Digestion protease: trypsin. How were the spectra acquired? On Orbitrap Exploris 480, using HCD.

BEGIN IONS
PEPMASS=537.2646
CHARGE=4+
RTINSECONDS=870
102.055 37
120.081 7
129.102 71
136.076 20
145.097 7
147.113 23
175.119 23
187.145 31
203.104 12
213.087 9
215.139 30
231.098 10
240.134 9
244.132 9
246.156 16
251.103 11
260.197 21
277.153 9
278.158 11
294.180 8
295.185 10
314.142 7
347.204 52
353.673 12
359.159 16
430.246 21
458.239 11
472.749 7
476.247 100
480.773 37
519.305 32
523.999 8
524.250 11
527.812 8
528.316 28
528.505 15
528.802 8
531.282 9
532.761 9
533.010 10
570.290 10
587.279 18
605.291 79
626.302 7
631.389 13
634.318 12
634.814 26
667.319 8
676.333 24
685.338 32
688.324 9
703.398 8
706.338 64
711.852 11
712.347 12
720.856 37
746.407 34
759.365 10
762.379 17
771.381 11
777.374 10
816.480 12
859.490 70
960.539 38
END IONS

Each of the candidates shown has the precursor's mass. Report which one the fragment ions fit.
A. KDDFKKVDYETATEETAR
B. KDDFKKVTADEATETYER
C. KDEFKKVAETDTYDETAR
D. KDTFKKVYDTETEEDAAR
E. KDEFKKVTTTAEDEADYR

A, sequence KDDFKKVDYETATEETAR.

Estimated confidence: 99%
Explained peaks:
* 102.055 = imm E
* 120.081 = imm F
* 136.076 = imm Y
* 175.119 = y1
* 203.104 = internal ET-CO
* 213.087 = internal ET-H2O
* 231.098 = internal ET
* 244.132 = b2
* 246.156 = y2
* 347.204 = y3
* 353.673 = y6^2
* 359.159 = b3
* 458.239 = y4-H2O
* 476.247 = y4
* 532.761 = precursor-H2O^4
* 533.010 = precursor-NH3^4
* 570.290 = b9^2
* 587.279 = y5-H2O
* 605.291 = y5
* 626.302 = b10-NH3^2
* 634.318 = b5
* 634.814 = b10^2
* 676.333 = b11-H2O^2
* 685.338 = b11^2
* 688.324 = y6-H2O
* 706.338 = y6
* 711.852 = b12-H2O^2
* 712.347 = b12-NH3^2
* 720.856 = b12^2
* 759.365 = y7-H2O
* 762.379 = b13-H2O^2
* 771.381 = b13^2
* 777.374 = y7